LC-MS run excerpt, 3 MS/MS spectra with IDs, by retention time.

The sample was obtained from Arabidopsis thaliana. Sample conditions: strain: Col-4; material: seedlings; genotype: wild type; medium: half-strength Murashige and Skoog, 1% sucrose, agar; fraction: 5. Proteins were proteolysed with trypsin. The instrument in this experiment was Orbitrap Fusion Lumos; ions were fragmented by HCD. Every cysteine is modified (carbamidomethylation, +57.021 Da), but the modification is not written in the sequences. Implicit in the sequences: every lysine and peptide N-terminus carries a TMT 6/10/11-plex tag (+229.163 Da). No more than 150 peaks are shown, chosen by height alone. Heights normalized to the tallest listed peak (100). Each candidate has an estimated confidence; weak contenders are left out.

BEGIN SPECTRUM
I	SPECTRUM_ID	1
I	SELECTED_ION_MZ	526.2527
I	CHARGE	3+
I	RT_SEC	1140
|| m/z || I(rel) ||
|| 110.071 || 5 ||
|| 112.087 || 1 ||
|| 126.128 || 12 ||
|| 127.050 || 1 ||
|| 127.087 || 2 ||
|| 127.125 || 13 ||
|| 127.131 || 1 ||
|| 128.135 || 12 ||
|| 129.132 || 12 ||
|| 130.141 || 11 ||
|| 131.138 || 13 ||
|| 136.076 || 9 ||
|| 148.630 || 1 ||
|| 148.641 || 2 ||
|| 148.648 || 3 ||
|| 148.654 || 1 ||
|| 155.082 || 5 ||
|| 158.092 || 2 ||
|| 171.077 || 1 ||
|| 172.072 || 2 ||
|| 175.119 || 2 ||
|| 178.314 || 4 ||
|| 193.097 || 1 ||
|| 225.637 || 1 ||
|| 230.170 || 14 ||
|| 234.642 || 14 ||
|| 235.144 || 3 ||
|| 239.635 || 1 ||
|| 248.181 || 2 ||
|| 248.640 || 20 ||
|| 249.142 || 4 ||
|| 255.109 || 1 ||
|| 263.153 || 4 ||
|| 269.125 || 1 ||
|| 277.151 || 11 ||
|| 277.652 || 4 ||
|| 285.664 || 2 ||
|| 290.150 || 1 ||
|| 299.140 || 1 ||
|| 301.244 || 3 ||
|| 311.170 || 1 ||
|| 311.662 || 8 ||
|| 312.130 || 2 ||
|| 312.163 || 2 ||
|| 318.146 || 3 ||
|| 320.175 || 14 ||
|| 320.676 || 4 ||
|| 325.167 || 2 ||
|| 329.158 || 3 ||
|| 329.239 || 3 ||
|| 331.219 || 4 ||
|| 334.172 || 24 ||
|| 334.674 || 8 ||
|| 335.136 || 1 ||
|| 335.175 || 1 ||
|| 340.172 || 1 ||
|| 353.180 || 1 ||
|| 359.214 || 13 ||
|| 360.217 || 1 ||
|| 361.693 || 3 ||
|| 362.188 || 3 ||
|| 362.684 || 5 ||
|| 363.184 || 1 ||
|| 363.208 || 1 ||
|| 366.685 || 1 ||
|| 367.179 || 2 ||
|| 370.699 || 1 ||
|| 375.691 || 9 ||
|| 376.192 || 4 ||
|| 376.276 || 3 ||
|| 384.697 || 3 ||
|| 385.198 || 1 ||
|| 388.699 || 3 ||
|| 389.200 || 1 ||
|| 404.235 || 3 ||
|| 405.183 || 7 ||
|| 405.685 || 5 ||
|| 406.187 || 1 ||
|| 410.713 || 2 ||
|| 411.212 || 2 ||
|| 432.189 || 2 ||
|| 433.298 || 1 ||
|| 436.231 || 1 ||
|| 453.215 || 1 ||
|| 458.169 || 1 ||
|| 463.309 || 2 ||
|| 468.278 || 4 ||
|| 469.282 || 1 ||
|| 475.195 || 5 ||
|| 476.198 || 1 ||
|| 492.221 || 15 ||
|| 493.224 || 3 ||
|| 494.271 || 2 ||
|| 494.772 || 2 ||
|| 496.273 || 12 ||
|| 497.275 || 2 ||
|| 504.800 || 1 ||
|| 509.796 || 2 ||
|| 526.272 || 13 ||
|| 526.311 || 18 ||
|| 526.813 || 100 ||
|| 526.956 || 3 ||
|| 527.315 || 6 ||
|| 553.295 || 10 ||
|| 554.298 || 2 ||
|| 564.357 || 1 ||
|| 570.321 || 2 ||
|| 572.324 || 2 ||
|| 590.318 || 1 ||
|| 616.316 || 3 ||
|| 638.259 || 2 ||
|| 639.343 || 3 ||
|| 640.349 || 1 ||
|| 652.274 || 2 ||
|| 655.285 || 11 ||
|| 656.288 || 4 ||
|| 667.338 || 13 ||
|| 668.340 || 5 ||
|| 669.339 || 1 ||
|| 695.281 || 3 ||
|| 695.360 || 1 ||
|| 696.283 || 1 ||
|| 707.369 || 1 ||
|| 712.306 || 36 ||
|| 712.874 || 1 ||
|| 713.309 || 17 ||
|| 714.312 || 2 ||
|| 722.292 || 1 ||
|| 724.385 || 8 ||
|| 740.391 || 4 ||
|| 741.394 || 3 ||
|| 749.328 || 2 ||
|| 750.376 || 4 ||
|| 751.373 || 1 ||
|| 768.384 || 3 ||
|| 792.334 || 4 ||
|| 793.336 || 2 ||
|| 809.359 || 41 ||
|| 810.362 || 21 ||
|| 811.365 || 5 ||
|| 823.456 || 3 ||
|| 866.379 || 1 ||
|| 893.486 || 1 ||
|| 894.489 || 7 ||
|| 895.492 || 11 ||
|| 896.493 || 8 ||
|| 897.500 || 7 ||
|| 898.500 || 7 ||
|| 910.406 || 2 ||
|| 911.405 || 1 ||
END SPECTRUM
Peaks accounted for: imm(H) = 110.071 | imm(R-NH3) = 112.087 | reporter = 126.128 | internal-PG-CO = 127.087 | reporter = 127.125 | reporter = 127.131 | reporter = 128.135 | reporter = 129.132 | reporter = 130.141 | reporter = 131.138 | imm(Y) = 136.076 | internal-PG = 155.082 | y1-NH3 = 158.092 | internal-GN = 172.072 | y1 = 175.119 | whole tag = 230.170 | b2-H2O^2 = 239.635 | b2^2 = 248.640 | b2^2 iso1 = 249.142 | b3^2 = 277.151 | b3^2 iso1 = 277.652 | y3-NH3 = 312.130 | internal-PGY = 318.146 | b4-H2O^2 = 325.167 | y3 = 329.158 | a1 = 331.219 | b4^2 = 334.172 | b4^2 iso1 = 334.674 | b4^2 iso2 = 335.175 | b1 = 359.214 | b1 iso1 = 360.217 | b5-H2O^2 = 375.691 | b5-H2O^2 iso1 = 376.192 | b5^2 = 384.697 | b5^2 iso1 = 385.198 | y7^2 = 405.183 | y7^2 iso1 = 405.685 | y7^2 iso2 = 406.187 | b7-NH3^2 = 453.215 | a2 = 468.278 | a2 iso1 = 469.282 | y4-NH3 = 475.195 | y4-NH3 iso1 = 476.198 | y4 = 492.221 | y4 iso1 = 493.224 | b2 = 496.273 | b2 iso1 = 497.275 | b3 = 553.295 | b3 iso1 = 554.298 | y5-NH3 = 638.259 | a4 = 639.343 | a4 iso1 = 640.349 | y5 = 655.285 | y5 iso1 = 656.288 | b4 = 667.338 | b4 iso1 = 668.340 | b4 iso2 = 669.339 | y6-NH3 = 695.281 | y6-NH3 iso1 = 696.283 | y6 = 712.306 | y6 iso1 = 713.309 | y6 iso2 = 714.312 | a5 = 740.391 | a5 iso1 = 741.394 | b5-H2O = 750.376 | b5-H2O iso1 = 751.373 | b5 = 768.384 | y7-NH3 = 792.334 | y7-NH3 iso1 = 793.336 | y7 = 809.359 | y7 iso1 = 810.362 | y7 iso2 = 811.365 | y8 = 910.406 | y8 iso1 = 911.405
Sequence: EHGNTPGYYD(-h2o)GR
ID confidence: strong
Other contenders: n/a

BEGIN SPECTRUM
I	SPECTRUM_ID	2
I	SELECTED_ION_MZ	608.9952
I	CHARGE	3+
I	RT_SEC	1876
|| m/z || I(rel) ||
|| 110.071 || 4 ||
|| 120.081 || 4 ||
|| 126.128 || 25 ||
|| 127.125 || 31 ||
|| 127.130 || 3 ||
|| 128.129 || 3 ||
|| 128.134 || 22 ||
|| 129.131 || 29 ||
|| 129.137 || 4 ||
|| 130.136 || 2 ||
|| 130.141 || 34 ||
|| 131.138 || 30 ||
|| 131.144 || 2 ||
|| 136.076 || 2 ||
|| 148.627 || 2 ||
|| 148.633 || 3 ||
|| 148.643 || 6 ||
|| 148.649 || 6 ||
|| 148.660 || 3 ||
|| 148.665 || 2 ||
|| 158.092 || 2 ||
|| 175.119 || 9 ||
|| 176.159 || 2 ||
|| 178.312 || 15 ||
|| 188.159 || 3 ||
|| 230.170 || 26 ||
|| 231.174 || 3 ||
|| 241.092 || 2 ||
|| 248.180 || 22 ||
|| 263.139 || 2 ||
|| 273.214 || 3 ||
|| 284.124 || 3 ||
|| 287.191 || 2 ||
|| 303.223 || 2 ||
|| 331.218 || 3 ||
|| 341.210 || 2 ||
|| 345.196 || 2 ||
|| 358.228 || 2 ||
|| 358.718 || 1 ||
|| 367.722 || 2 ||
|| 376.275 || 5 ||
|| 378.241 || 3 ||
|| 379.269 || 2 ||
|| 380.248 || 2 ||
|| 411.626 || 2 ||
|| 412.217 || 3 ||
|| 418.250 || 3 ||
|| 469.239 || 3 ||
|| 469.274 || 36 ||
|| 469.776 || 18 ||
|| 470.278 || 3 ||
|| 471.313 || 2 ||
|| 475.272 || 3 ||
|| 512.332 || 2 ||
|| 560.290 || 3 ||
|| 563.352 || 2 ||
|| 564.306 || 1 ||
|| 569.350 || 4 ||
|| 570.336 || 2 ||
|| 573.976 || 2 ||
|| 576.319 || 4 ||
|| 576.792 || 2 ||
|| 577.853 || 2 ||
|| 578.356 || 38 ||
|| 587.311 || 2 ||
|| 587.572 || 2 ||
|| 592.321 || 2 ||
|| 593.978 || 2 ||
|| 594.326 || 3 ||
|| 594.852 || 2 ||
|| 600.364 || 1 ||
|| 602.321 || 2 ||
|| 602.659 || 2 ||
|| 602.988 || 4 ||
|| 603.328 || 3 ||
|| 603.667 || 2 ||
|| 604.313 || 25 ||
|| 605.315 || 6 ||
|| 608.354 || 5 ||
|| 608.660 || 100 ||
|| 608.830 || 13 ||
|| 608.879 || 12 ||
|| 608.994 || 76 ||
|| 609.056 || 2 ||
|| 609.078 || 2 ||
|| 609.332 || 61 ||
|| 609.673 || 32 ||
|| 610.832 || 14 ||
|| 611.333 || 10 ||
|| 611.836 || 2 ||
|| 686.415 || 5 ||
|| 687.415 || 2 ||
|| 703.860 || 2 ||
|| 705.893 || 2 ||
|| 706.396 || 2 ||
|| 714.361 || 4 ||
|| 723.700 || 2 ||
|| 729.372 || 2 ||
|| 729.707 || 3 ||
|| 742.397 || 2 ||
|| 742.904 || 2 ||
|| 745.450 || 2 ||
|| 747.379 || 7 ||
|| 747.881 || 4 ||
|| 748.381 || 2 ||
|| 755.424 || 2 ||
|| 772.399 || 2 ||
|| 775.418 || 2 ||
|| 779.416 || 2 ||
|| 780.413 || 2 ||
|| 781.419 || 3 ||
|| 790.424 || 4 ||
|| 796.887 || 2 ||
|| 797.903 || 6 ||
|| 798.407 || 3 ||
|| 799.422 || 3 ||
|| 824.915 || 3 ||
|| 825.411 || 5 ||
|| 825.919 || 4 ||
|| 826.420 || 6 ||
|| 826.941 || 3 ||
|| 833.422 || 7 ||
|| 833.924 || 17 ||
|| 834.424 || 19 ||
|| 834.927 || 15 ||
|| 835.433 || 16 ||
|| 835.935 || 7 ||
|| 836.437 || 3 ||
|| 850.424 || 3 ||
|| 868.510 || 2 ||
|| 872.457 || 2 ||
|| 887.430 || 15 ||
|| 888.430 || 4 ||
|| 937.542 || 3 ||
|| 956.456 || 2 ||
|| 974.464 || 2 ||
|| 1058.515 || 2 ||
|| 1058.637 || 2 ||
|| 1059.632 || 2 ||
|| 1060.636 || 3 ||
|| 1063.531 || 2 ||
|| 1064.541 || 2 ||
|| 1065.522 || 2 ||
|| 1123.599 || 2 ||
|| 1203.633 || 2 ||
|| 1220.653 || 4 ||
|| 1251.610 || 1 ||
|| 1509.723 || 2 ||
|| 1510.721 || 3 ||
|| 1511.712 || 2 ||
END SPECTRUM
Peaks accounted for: imm(F) = 120.081 | reporter = 126.128 | reporter = 127.125 | reporter = 127.130 | reporter = 128.129 | reporter = 128.134 | reporter = 129.131 | reporter = 129.137 | reporter = 130.136 | reporter = 130.141 | reporter = 131.138 | reporter = 131.144 | y1-NH3 = 158.092 | y1 = 175.119 | whole tag = 230.170 | whole tag iso1 = 231.174 | internal-GEP = 284.124 | a1 = 303.223 | b1 = 331.218 | b2 = 418.250 | y6^2 = 469.274 | y6^2 iso1 = 469.776 | y6^2 iso2 = 470.278 | b3 = 475.272 | a4 = 576.319 | y9-NH3^2 = 602.321 | parent-H2O^3 = 602.659 | parent-NH3^3 = 602.988 | parent-NH3^3 iso1 = 603.328 | parent-NH3^3 iso2 = 603.667 | b4 = 604.313 | b4 iso1 = 605.315 | parent^3 = 608.660 | parent^3 iso1 = 608.994 | parent^3 iso2 = 609.332 | y9^2 = 610.832 | y9^2 iso1 = 611.333 | y9^2 iso2 = 611.836 | y4-NH3 = 686.415 | y4-NH3 iso1 = 687.415 | y11^2 = 703.860 | y12^2 = 747.379 | y12^2 iso1 = 747.881 | y12^2 iso2 = 748.381 | b6 = 772.399 | b7 = 887.430 | b7 iso1 = 888.430 | y6 = 937.542 | b8-H2O = 956.456 | b8 = 974.464 | y8 = 1123.599 | y9-NH3 = 1203.633 | y9 = 1220.653
Sequence: TSGEPADSFGNKR isolated at M+1
ID confidence: very strong
Other contenders: n/a

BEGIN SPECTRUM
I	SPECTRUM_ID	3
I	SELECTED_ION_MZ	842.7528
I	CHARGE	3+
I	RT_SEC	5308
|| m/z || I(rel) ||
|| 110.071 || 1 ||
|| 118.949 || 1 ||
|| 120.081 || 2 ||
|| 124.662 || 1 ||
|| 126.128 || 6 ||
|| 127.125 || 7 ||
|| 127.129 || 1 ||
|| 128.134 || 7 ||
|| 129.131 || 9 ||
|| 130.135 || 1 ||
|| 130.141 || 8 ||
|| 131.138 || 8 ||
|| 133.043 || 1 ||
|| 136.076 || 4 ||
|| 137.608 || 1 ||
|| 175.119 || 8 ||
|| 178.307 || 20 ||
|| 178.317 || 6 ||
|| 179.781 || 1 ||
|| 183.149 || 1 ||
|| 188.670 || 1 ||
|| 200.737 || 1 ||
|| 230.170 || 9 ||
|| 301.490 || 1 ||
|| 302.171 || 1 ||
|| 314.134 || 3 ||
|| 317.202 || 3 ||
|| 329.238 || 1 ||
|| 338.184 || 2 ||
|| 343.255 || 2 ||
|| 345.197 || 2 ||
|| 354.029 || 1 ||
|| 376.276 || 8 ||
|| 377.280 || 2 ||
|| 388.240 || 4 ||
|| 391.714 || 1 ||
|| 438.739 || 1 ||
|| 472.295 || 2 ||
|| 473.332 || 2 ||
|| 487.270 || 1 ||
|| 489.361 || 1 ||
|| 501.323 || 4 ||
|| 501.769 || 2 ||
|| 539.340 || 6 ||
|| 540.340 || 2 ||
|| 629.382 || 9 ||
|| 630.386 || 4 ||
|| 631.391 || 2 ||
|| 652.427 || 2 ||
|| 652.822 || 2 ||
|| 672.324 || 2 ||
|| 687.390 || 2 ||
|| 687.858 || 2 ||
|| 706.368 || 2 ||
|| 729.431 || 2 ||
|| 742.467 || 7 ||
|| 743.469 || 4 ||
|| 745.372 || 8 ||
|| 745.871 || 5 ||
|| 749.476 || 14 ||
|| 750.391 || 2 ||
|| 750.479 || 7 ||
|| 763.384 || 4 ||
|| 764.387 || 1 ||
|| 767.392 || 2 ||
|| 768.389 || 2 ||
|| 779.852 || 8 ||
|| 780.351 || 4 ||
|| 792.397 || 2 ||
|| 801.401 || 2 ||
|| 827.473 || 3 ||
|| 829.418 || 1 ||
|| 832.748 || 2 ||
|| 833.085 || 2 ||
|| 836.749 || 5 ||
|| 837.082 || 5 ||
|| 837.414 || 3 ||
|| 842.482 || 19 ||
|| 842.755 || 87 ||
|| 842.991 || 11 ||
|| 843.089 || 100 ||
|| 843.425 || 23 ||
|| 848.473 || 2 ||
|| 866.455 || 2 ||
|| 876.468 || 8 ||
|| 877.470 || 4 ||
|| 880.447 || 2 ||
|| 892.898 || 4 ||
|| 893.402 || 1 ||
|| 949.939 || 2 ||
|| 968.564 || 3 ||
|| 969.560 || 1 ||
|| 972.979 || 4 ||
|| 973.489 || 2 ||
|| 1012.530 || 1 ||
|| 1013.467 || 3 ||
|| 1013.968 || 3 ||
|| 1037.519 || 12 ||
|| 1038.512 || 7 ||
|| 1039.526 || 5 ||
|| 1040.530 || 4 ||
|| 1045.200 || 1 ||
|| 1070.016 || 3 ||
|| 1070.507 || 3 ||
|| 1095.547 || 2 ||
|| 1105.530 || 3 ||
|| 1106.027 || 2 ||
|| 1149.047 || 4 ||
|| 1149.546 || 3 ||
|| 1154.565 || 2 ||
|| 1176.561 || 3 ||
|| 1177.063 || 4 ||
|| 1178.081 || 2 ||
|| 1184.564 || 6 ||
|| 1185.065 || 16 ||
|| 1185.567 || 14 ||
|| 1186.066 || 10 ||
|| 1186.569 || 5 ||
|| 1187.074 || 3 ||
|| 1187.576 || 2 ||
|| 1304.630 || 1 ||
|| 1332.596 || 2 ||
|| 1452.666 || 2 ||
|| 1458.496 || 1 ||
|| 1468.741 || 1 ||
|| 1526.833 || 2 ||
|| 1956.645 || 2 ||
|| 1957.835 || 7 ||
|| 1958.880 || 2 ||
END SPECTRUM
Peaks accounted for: reporter = 126.128 | reporter = 127.125 | reporter = 127.129 | reporter = 128.134 | reporter = 129.131 | reporter = 130.135 | reporter = 130.141 | reporter = 131.138 | imm(Y) = 136.076 | y1 = 175.119 | whole tag = 230.170 | internal-PES = 314.134 | b1 = 317.202 | y2 = 338.184 | b2 = 388.240 | a3 = 473.332 | b3 = 501.323 | b4 = 629.382 | b4 iso1 = 630.386 | b4 iso2 = 631.391 | b5 = 742.467 | b5 iso1 = 743.469 | y6 = 767.392 | y6 iso1 = 768.389 | y14^2 = 779.852 | y14^2 iso1 = 780.351 | parent-H2O^3 = 836.749 | parent-H2O^3 iso1 = 837.082 | parent-H2O^3 iso2 = 837.414 | parent^3 = 842.755 | parent^3 iso1 = 843.089 | parent^3 iso2 = 843.425 | y7 = 866.455 | y16^2 = 892.898 | y16^2 iso1 = 893.402 | b7 = 968.564 | b7 iso1 = 969.560 | y18^2 = 1013.467 | y18^2 iso1 = 1013.968 | y9 = 1037.519 | y19^2 = 1070.016 | y20^2 = 1105.530 | y20^2 iso1 = 1106.027
Sequence: SAIQLPESPAEDGNVGQMLYR + a sodium ion in place of a proton (+21.982 Da) (site open)
ID confidence: strong
Other contenders: n/a